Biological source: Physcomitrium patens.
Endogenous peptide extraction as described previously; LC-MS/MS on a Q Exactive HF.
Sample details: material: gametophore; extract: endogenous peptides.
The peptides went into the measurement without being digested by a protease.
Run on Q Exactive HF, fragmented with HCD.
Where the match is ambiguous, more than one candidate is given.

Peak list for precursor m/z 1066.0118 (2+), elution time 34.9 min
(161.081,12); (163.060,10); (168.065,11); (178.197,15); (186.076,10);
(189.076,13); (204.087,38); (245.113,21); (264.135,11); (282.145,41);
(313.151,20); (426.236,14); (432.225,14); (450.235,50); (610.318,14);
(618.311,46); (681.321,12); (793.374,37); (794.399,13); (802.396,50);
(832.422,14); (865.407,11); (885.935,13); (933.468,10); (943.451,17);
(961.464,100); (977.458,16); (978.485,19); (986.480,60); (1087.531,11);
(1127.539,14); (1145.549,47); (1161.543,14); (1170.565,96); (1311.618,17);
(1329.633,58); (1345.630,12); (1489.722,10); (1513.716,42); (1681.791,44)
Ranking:
#1 PAPPSPPTSEPSPSPSPSQISS, 0.90
Modified residues: none
Explained intensity: 72%
Backbone bonds with an ion: 6 of 21
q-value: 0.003
Measured neutral mass: 2130.009 Da
Peak annotations: 264.135 [int(PPS-H2O)], 282.145 [int(PPS)], 313.151 [int(PSQ)], 426.236 [int(PSQI)], 432.225 [b5-H2O], 450.235 [b5], 610.318 [int(PSPSQI)], 618.311 [y6], 802.396 [y8], 832.422 [b9], 933.468 [a10], 943.451 [b10-H2O], 961.464 [b10], 986.480 [y10], 1127.539 [b12-H2O], 1145.549 [b12], 1170.565 [y12], 1311.618 [b14-H2O], 1329.633 [b14], 1513.716 [b16], 1681.791 [y17]